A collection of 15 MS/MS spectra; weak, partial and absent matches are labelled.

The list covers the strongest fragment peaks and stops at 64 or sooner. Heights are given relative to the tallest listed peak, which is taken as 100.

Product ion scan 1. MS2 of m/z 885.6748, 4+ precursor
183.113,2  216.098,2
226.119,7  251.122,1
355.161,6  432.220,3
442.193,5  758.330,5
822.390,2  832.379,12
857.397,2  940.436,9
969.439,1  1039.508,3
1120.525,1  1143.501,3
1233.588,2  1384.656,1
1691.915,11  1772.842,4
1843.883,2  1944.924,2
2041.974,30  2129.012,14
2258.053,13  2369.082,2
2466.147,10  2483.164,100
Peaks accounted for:
| m/z | ion |
|---|---|
| 432.220 | y3+ |
| 832.379 | y7+ |
| 969.439 | y8+ |
| 1143.501 | y10+ |
| 1384.656 | y12+ |
| 1772.842 | y16+ |
| 1843.883 | y17+ |
| 1944.924 | y18+ |
| 2041.974 | y19+ |
| 2129.012 | y20+ |
| 2258.053 | y21+ |
| 2483.164 | y23+ |
| 216.098 | b2+ |
| 758.330 | b7+ |
| 857.397 | b8+ |
| 1120.525 | y21-H2O++ |
| 2369.082 | y22-NH3+ |
| 2466.147 | y23-NH3+ |
| 940.436 | b9-H2O+ |
| 1039.508 | b10-H2O+ |
| 226.119 | PQ internal |
| 355.161 | PQE internal |
| 442.193 | PQES internal |
Best candidate: SQQDEGIVTVPQESPTASSLTLQSSHPTSDQER 90%
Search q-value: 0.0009; Order not shown by the fragments: S1-Q2, Q3-I7, T9-V10, P11-Q12, S18-T21, L22-Q23, P27-D30, Q31-R33

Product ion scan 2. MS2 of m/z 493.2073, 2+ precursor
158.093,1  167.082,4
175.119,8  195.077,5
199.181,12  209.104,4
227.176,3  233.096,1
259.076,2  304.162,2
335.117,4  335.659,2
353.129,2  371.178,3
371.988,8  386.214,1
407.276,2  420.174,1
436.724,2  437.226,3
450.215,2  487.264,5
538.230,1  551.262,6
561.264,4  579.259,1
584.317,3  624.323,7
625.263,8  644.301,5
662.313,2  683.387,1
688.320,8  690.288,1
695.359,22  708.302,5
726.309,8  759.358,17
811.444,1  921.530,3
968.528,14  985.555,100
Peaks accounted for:
| m/z | ion |
|---|---|
| 175.119 | y1+ |
| 304.162 | y2+ |
| 538.230 | y4+ |
| 625.263 | y5+ |
| 726.309 | y6+ |
| 158.093 | y1-NH3+ |
| 561.264 | y5-CH4SO+ |
| 662.313 | y6-CH4SO+ |
| 708.302 | y6-H2O+ |
| 420.174 | y7-H2O++ |
Best candidate: GAMTSSM[+15.9949]ER 90%
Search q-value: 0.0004; Order not shown by the fragments: G1-M3, S6-M7

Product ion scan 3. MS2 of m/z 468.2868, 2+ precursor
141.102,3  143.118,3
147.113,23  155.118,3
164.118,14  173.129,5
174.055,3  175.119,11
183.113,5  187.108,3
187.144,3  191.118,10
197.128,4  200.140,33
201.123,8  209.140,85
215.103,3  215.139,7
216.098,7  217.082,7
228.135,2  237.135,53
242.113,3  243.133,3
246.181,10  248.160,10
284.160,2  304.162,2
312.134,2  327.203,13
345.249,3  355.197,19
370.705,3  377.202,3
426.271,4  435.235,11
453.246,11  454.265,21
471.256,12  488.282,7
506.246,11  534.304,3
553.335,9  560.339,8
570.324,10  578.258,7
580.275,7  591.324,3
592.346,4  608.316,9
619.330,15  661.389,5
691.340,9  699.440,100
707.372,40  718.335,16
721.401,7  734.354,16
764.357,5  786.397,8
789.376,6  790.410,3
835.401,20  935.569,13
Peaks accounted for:
| m/z | ion |
|---|---|
| 147.113 | y1+ |
| 246.181 | y2+ |
| 345.249 | y3+ |
| 699.440 | y7+ |
| 237.135 | b2+ |
| 591.324 | b6+ |
| 209.140 | a2+ |
| 935.569 | p+ |
| 242.113 | PSG internal |
| 284.160 | VPS internal |
| 355.197 | PSGI internal |
| 454.265 | PSGIV internal |
| 553.335 | PSGIVV internal |
Best candidate: HVPSGIVVK 95%
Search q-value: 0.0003; Order not shown by the fragments: H1-V2, P3-I6

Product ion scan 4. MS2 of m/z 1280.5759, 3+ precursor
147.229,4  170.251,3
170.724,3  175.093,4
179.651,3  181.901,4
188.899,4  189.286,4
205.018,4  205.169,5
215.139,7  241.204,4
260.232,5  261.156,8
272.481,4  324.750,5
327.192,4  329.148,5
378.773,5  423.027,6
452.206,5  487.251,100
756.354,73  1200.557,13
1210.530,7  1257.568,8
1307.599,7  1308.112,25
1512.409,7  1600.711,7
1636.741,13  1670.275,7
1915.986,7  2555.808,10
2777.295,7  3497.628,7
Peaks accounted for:
| m/z | ion |
|---|---|
| 261.156 | y2+ |
| 487.251 | y4+ |
| 756.354 | y7+ |
| 1210.530 | b11-H2O+ |
| 215.139 | a2+ |
| 329.148 | AEQ internal |
Best candidate: EIAEQADEDNIVDAAENNSGEQRPM[+15.9949]EIVPGDPENK 60%

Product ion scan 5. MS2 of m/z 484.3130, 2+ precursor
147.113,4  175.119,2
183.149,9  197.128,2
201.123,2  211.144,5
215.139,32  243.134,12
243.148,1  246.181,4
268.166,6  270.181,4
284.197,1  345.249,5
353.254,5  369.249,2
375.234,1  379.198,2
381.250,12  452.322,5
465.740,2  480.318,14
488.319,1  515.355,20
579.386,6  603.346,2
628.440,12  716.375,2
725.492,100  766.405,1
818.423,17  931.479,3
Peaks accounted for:
| m/z | ion |
|---|---|
| 147.113 | y1+ |
| 246.181 | y2+ |
| 345.249 | y3+ |
| 515.355 | y5+ |
| 628.440 | y6+ |
| 725.492 | y7+ |
| 243.134 | b2+ |
| 215.139 | a2+ |
| 183.149 | PL-CO internal |
| 211.144 | PL internal |
| 268.166 | PLG internal |
| 270.181 | GIV internal |
| 284.197 | LGI internal |
| 369.249 | GIVV internal |
| 381.250 | PLGI internal |
| 480.318 | PLGIV internal |
| 579.386 | PLGIVV internal |
Best candidate: LEPLGIVVK 99%
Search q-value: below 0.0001; Order not shown by the fragments: L1-E2, G5-I6

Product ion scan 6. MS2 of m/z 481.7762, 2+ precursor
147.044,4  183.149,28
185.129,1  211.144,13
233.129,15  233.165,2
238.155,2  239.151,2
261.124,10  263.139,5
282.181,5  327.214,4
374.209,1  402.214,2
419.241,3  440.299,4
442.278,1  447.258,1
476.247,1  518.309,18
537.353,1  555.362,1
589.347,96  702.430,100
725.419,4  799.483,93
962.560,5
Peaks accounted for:
| m/z | ion |
|---|---|
| 702.430 | y6+ |
| 261.124 | b2+ |
| 233.129 | a2+ |
Best candidate: M[+15.9949]LEKARAK 60%

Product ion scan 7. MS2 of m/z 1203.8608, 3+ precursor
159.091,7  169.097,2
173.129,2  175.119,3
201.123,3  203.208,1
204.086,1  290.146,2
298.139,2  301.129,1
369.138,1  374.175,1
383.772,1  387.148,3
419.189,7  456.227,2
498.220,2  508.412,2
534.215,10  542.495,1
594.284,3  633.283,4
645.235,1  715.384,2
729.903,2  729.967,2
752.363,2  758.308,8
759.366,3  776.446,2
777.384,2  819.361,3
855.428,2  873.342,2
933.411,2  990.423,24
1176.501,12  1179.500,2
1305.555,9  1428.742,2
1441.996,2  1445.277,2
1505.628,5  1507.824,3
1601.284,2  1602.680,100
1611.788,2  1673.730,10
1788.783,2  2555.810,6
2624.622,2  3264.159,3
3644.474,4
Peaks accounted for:
| m/z | ion |
|---|---|
| 175.119 | y1+ |
| 290.146 | y2+ |
| 419.189 | y3+ |
| 534.215 | y4+ |
| 633.283 | y5+ |
| 819.361 | y6+ |
| 933.411 | y7+ |
| 990.423 | y8+ |
| 1176.501 | y9+ |
| 1305.555 | y10+ |
| 1505.628 | y12+ |
| 1602.680 | y13+ |
| 1673.730 | y14+ |
| 201.123 | b2+ |
| 777.384 | b8+ |
| 759.366 | b8-H2O+ |
| 173.129 | a2+ |
| 169.097 | AP internal |
| 298.139 | PAE internal |
| 301.129 | WN internal |
| 387.148 | DPSS internal |
| 159.091 | immonium W |
Best candidate: SIFSGIDGLSSADPSSDWNAPAEEWGNWVDEDR 90%
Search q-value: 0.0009; Order not shown by the fragments: S1-I2, F3-G8, L9-N19, A22-E23

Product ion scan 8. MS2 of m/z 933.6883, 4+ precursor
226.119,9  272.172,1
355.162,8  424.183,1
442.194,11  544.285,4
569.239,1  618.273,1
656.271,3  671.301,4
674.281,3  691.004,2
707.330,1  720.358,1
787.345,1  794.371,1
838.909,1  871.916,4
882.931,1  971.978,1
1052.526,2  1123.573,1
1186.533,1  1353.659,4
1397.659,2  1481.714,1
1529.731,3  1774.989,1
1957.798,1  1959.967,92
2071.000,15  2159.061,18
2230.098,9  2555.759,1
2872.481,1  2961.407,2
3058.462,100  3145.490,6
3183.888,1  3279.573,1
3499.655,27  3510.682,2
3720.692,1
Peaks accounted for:
| m/z | ion |
|---|---|
| 272.172 | y2+ |
| 544.285 | y5+ |
| 1052.526 | y10+ |
| 1353.659 | y13+ |
| 838.909 | y16++ |
| 1959.967 | y19+ |
| 2159.061 | y21+ |
| 720.358 | y21+++ |
| 2230.098 | y22+ |
| 2961.407 | y30+ |
| 3058.462 | y31+ |
| 1529.731 | y31++ |
| 3145.490 | y32+ |
| 3499.655 | y35+ |
| 674.281 | b6+ |
| 971.978 | y19-NH3++ |
| 2071.000 | y20-NH3+ |
| 569.239 | b5-H2O+ |
| 656.271 | b6-H2O+ |
| 226.119 | PQ internal |
| 355.162 | PQE internal |
| 442.194 | PQES internal |
Best candidate: MTPQESPPASSSSSQAAQPVSSHVETASQGHVGSQPR 90%
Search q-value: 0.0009; Order not shown by the fragments: M1-T2, P3-E5, P8-Q15, A17-Q18, P19-S21, S22-V24, E25-A27, S28-V32, G33-Q35, P36-R37

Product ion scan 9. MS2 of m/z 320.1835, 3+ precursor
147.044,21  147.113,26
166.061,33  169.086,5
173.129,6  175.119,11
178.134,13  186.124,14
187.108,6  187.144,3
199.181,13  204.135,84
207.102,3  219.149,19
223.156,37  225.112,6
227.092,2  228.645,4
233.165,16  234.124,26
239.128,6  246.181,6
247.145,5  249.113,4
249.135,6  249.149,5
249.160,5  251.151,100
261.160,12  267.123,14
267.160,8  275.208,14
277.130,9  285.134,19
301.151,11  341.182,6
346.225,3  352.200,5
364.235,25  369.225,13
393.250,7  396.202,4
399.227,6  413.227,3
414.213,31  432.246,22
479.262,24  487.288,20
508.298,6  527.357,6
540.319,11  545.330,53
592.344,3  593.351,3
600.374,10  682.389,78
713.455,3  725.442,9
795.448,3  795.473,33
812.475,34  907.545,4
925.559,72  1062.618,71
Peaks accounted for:
| m/z | ion |
|---|---|
| 147.113 | y1+ |
| 204.135 | y2+ |
| 432.246 | y4+ |
| 545.330 | y5+ |
| 682.389 | y6+ |
| 795.473 | y7+ |
| 414.213 | b3+ |
| 186.124 | y2-H2O+ |
| 187.108 | y2-NH3+ |
| 301.151 | y3-H2O+ |
| 396.202 | b3-H2O+ |
| 249.160 | a2+ |
| 364.235 | LHL internal |
| 399.227 | LLDG internal |
| 479.262 | HLLD internal |
Best candidate: YLHLLDGK 99%
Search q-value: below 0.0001; Order not shown by the fragments: L5-D6

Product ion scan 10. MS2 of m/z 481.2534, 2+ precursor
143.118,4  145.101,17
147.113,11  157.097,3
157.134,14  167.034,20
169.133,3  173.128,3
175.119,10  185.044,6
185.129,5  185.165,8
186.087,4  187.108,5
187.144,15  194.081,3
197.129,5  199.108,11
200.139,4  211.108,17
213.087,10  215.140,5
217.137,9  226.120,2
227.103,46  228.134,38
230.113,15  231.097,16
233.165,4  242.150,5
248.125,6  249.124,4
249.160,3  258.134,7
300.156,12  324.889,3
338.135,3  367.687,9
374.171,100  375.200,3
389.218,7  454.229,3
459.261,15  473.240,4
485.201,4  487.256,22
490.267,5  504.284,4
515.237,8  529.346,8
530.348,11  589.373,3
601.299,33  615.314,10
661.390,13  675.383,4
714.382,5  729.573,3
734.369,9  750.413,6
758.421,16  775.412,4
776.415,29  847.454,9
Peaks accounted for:
| m/z | ion |
|---|---|
| 248.125 | y2+ |
| 734.369 | y6+ |
| 228.134 | b2+ |
| 454.229 | b4+ |
| 601.299 | b5+ |
| 714.382 | b6+ |
| 230.113 | y2-H2O+ |
| 231.097 | y2-NH3+ |
| 490.267 | y4-H2O+ |
| 211.108 | b2-NH3+ |
| 200.139 | a2+ |
| 374.171 | PEF internal |
| 389.218 | FLQ internal |
| 487.256 | PEFL internal |
| 615.314 | PEFLQ internal |
Best candidate: VQPEFLQT 95%
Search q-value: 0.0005; Order not shown by the fragments: V1-Q2, P3-E4, Q7-T8

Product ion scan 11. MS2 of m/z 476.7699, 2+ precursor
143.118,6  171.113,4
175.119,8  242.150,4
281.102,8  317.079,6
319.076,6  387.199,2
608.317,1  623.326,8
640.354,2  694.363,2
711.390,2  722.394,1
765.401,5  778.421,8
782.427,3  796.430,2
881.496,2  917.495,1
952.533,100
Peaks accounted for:
| m/z | ion |
|---|---|
| 175.119 | y1+ |
| 387.199 | y3+ |
| 640.354 | y5+ |
| 711.390 | y6+ |
| 782.427 | y7+ |
| 881.496 | y8+ |
| 171.113 | b2+ |
| 242.150 | b3+ |
| 778.421 | b8+ |
| 623.326 | y5-NH3+ |
| 694.363 | y6-NH3+ |
| 765.401 | y7-NH3+ |
| 143.118 | a2+ |
| 952.533 | p+ |
Best candidate: AVAAPRPDR 99%
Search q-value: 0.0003; Order not shown by the fragments: P5-R6, P7-D8

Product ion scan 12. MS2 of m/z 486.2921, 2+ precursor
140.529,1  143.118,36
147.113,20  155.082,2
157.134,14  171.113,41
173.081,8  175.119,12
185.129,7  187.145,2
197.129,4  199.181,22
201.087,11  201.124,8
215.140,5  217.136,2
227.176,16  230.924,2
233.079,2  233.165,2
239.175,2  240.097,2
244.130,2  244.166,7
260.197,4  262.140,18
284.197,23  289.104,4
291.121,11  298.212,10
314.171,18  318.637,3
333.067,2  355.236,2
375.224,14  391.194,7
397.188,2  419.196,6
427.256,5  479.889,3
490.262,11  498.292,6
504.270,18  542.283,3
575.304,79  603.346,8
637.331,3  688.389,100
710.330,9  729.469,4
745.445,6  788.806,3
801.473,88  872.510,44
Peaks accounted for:
| m/z | ion |
|---|---|
| 147.113 | y1+ |
| 262.140 | y2+ |
| 375.224 | y3+ |
| 504.270 | y4+ |
| 575.304 | y5+ |
| 688.389 | y6+ |
| 801.473 | y7+ |
| 872.510 | y8+ |
| 171.113 | b2+ |
| 284.197 | b3+ |
| 244.130 | y2-H2O+ |
| 143.118 | a2+ |
| 157.134 | AI-CO internal |
| 185.129 | AI internal |
| 199.181 | IL-CO internal |
| 201.087 | AE internal |
| 227.176 | IL internal |
| 298.212 | AIL internal |
| 314.171 | LAE internal |
| 427.256 | ILAE internal |
Best candidate: VAILAELDK 99%
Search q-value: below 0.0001; Order not shown by the fragments: none

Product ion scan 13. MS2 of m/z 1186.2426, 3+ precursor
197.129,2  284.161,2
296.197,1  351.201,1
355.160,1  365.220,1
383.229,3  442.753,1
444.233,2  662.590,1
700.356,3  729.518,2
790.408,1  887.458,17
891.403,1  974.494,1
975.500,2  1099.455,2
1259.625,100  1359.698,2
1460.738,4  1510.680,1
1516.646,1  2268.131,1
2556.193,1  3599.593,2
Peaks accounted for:
| m/z | ion |
|---|---|
| 790.408 | y8+ |
| 887.458 | y9+ |
| 444.233 | y9++ |
| 974.494 | y10+ |
| 1259.625 | y13+ |
| 700.356 | b7+ |
| 197.129 | PV internal |
| 284.161 | SPV internal |
| 296.197 | PVV internal |
| 383.229 | SPVV internal |
Best candidate: VGLVEDSPSTAGDGDDSPVVSLTVPSTSPPSSSGLSR 60%

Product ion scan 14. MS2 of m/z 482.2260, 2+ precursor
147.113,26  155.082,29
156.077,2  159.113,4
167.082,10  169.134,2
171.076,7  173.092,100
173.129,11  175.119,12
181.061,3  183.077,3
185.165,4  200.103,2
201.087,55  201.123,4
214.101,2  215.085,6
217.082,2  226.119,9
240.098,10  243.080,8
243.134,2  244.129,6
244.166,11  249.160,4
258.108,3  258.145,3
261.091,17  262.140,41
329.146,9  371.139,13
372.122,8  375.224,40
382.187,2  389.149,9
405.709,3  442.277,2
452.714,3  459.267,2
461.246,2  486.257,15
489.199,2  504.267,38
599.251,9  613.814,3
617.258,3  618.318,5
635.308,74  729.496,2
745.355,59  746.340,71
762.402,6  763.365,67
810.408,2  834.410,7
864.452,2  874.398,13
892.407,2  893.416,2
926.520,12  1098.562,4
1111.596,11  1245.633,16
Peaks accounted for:
| m/z | ion |
|---|---|
| 147.113 | y1+ |
| 262.140 | y2+ |
| 375.224 | y3+ |
| 504.267 | y4+ |
| 635.308 | y5+ |
| 763.365 | y6+ |
| 382.187 | y6++ |
| 892.407 | y7+ |
| 201.087 | b2+ |
| 329.146 | b3+ |
| 244.129 | y2-H2O+ |
| 486.257 | y4-H2O+ |
| 745.355 | y6-H2O+ |
| 746.340 | y6-NH3+ |
| 874.398 | y7-H2O+ |
| 183.077 | b2-H2O+ |
| 173.092 | a2+ |
| 240.098 | EQ-H2O internal |
| 243.080 | ME-H2O internal |
| 243.134 | EL internal |
| 258.108 | EQ internal |
| 261.091 | ME internal |
| 371.139 | EQM-H2O internal |
| 389.149 | EQM internal |
| 489.199 | MELD internal |
| 893.416 | y7+ M+1 |
Best candidate: AEQMELDK 99%
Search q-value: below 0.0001; Order not shown by the fragments: none

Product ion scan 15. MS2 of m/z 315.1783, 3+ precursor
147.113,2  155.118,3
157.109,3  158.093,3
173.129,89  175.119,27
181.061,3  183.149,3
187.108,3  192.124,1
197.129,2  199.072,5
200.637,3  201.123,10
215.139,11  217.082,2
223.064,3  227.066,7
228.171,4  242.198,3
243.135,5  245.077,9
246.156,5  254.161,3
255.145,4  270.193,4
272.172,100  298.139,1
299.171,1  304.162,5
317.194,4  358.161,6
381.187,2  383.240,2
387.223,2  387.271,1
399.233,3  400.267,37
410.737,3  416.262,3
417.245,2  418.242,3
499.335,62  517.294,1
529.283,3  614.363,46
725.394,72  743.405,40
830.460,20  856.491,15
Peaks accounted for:
| m/z | ion |
|---|---|
| 175.119 | y1+ |
| 272.172 | y2+ |
| 400.267 | y3+ |
| 200.637 | y3++ |
| 499.335 | y4+ |
| 614.363 | y5+ |
| 743.405 | y6+ |
| 856.491 | y7+ |
| 201.123 | b2+ |
| 157.109 | y1-H2O+ |
| 158.093 | y1-NH3+ |
| 254.161 | y2-H2O+ |
| 255.145 | y2-NH3+ |
| 383.240 | y3-NH3+ |
| 192.124 | y3-NH3++ |
| 299.171 | y5-NH3++ |
| 725.394 | y6-H2O+ |
| 173.129 | a2+ |
| 215.139 | LE-CO internal |
| 217.082 | ED-CO internal |
| 227.066 | ED-H2O internal |
| 228.171 | VK internal |
| 243.135 | LE internal |
| 245.077 | ED internal |
| 358.161 | LED internal |
Best candidate: SLEDVKPR 99%
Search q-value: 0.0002; Order not shown by the fragments: none

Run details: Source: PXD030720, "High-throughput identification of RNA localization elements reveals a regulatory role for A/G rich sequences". The sample was prepared from Mus musculus. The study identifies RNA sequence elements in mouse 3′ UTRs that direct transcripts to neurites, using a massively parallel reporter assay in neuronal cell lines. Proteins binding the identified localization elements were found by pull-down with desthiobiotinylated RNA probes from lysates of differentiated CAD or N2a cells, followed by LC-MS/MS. Desthiobiotinylated in vitro transcribed RNA probes on streptavidin beads incubated with differentiated CAD or N2a cell lysate; eluates TCA-precipitated, microwave-assisted trypsin digestion; nanoAcquity UPLC with Q Exactive, HCD; MaxQuant label-free. For digestion, trypsin was used. Acquisition was done on Q Exactive HF. Note that fragments of known charge are reported as if singly charged.